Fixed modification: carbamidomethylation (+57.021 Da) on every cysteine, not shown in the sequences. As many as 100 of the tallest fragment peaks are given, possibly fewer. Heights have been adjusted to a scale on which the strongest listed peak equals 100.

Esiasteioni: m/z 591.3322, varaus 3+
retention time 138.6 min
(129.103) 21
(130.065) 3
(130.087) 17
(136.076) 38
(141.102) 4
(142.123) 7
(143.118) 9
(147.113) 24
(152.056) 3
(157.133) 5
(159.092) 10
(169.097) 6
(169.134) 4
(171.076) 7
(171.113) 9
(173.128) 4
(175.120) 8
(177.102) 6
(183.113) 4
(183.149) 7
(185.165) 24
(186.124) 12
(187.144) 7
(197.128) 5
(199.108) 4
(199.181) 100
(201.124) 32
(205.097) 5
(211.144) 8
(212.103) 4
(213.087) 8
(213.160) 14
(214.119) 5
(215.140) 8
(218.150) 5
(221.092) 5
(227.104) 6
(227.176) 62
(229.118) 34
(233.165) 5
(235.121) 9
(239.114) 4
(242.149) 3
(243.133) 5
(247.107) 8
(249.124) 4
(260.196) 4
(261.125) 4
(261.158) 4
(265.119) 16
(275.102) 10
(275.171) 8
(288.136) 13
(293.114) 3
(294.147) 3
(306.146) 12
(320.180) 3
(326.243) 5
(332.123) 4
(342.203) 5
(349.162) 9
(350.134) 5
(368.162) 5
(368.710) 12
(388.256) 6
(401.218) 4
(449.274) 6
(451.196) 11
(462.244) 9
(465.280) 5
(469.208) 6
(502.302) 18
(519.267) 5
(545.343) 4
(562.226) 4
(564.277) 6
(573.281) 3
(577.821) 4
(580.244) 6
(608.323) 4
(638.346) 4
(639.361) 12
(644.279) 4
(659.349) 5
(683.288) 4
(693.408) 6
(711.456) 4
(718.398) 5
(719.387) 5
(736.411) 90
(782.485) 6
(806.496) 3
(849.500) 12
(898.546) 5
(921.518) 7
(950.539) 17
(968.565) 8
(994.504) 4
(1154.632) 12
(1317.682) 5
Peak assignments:
147.11  y1+
218.15  y2+
275.17  y3+
388.26  y4+
502.30  y5+
639.36  y6+
320.18  y6++
736.41  y7+
368.71  y7++
849.50  y8+
950.54  y9+
1154.63  y11+
577.82  y11++
1317.68  y12+
659.35  y12++
227.18  b2+
326.24  b3+
129.10  y1-H2O+
130.09  y1-NH3+
201.12  y2-NH3+
719.39  y7-NH3+
199.18  a2+
143.12  int(LG-CO)
171.11  int(LG)
177.10  int(GF-CO)
183.15  int(LP-CO)
185.17  int(LV-CO)
187.14  int(TL-CO)
197.13  int(TL-H2O)
205.10  int(GF)
211.14  int(LP)
213.16  int(LV)
215.14  int(TL)
221.09  int(YG)
229.12  int(VE)
235.12  int(PH)
242.15  int(LGA)
249.12  int(FT)
265.12  int(EY-CO)
275.10  int(EY-H2O)
288.14  int(GFT-H2O)
293.11  int(EY)
306.15  int(GFT)
332.12  int(EYG-H2O)
342.20  int(LVE)
349.16  int(PHN)
350.13  int(EYG)
368.16  int(YGF)
462.24  int(LPHN)
469.21  int(YGFT)
519.27  int(PHNLG)
136.08  immonium Y
ID: LLVEYGFTLPHNLGAK
Chance of being right: 0.99
Competing matches: none
Modified residues: none; Monoisotopic mass: 1770.9669 Da; Precursor error: +4.5 ppm; Intensity explained: 75%; Bond coverage: 13 of 15; Protein: SET domain-containing protein (set-29, Q9BPP1); Location: 241-256; Species: Caenorhabditis elegans; Residues whose order the peaks leave open: G6-F7

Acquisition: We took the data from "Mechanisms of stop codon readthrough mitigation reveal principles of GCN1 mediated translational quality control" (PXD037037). The study covers Caenorhabditis elegans and Homo sapiens. Proteolysis was carried out with trypsin. Setup: Q Exactive HF, HCD.